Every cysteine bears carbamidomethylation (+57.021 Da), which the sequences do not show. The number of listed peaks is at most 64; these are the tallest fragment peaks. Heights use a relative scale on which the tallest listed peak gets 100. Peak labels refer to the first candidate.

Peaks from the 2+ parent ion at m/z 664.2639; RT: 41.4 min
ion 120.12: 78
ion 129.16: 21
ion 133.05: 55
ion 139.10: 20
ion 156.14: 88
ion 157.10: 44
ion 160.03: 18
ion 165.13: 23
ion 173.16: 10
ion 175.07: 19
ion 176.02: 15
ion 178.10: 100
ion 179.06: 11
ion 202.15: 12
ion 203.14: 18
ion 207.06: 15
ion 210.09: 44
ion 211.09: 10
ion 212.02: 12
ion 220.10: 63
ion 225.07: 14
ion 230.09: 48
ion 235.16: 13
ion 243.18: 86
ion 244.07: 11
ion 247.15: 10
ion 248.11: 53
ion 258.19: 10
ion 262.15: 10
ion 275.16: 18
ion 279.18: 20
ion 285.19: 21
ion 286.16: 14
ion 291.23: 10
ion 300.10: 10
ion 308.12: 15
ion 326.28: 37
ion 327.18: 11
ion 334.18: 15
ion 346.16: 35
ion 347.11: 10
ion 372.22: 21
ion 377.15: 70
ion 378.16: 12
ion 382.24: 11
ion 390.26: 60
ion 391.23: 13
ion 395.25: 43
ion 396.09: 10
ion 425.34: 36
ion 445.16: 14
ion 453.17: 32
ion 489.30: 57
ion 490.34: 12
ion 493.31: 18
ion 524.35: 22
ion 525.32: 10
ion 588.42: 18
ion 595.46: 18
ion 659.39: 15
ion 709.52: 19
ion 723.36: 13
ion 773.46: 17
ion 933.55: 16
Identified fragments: {"y1 +H": 156.14, "y2 +S": 243.18, "y3 +M[+15.9949]": 390.26, "y4 +V": 489.30, "y5 +V": 588.42, "y6 +A": 659.39, "y7 +N": 773.46, "y8 +C": 933.55, "b2 +CS": 248.11, "b3 +F": 395.25, "y3-H2O": 372.22, "b2-H2O": 230.09, "b3-H2O": 377.15, "b6-NH3": 723.36, "a1": 133.05, "a2": 220.10, "F immonium": 120.12, "b3-H2O iso1": 378.16, "y3 iso1": 391.23, "b3 iso1": 396.09, "y4 iso1": 490.34}
Putative IDs:
1. CSFCNAVVM[+15.9949]SH (confidence 99%)
Mods: oxidation on M9 | Calculated monoisotopic mass: 1326.5155 Da | Matched intensity: 50% | Bonds covered: 9 of 10 | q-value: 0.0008 | Order not fixed by the main ion series: C1-S2

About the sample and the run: Enzyme used for proteolysis: trypsin. Spectra were acquired by HCD fragmentation. Fragment m/z values are accurate only to about 0.5.